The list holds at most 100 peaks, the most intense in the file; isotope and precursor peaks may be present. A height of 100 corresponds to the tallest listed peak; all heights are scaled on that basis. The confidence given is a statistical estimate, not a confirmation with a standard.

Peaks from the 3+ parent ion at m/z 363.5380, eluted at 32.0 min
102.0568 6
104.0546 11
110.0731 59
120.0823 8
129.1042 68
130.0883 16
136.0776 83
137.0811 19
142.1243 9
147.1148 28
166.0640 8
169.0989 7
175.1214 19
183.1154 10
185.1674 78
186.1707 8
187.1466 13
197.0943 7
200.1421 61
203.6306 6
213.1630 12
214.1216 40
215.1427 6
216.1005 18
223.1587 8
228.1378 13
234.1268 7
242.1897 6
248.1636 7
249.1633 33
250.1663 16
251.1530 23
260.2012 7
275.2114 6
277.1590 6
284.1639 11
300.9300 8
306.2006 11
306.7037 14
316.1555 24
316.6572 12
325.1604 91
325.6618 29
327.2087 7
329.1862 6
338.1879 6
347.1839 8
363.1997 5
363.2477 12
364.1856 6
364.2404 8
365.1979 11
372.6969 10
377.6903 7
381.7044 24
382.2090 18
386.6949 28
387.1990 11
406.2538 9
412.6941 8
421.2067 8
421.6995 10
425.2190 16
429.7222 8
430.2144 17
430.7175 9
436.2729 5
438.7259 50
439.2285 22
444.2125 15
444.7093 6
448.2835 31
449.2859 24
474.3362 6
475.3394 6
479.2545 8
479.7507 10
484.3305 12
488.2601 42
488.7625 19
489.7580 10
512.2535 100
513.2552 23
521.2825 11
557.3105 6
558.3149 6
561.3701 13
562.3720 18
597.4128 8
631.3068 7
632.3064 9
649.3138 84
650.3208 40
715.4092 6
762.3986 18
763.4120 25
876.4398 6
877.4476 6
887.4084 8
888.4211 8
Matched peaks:
- y1+, 175.1214
- y2+, 338.1879
- y3+, 425.2190
- y4+, 512.2535
- y5+, 649.3138
- y5++, 325.1604
- y6+, 762.3986
- y6++, 381.7044
- y7+, 876.4398
- y7++, 438.7259
- y8++, 488.2601
- b2+, 213.1630
- b3+, 327.2087
- y5-H2O+, 631.3068
- y5-H2O++, 316.1555
- y6-H2O++, 372.6969
- y7-H2O++, 429.7222
- y7-NH3++, 430.2144
- y8-H2O++, 479.2545
- y8-NH3++, 479.7507
- a2+, 185.1674
- internal NL-CO, 200.1421
- internal VN, 214.1216
- internal LH-CO, 223.1587
- internal NL, 228.1378
- internal LH, 251.1530
- internal NLH, 365.1979
- immonium H, 110.0731
- immonium Y, 136.0776
- immonium Y M+1, 137.0811
- a2+ M+1, 186.1707
- y5-H2O++ M+1, 316.6572
- y5++ M+1, 325.6618
- y6++ M+1, 382.2090
- y7-NH3++ M+1, 430.7175
- y7++ M+1, 439.2285
- y8++ M+1, 488.7625
- y4+ M+1, 513.2552
- y5+ M+1, 650.3208
- y7+ M+1, 877.4476
Proposed sequence: LVNLHSSYR
How sure: 0.99
Competing matches: nothing close
Molecular formula: C48H77N15O14; Calculated mass: 1087.5774 Da; Mass error: +13.5 ppm; Share of listed intensity explained: 61%; Backbone bonds with an ion: 8 of 8
Apparently also in the isolation window: LTNLEDMKK (3+), giving y1+ 147.1148, b2+ 215.1427, y2+ 275.2114, b3+ 329.1862, y3+ 406.2538, y4+ 521.2825, y6+ 763.4120

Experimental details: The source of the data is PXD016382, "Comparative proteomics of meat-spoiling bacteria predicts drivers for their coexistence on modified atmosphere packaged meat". Sample conditions: material: bacterial cells; medium: meat simulation medium; time: exponential growth phase. Protease for the digest: trypsin. Fragment spectra were generated by HCD and measured on Q Exactive HF-X.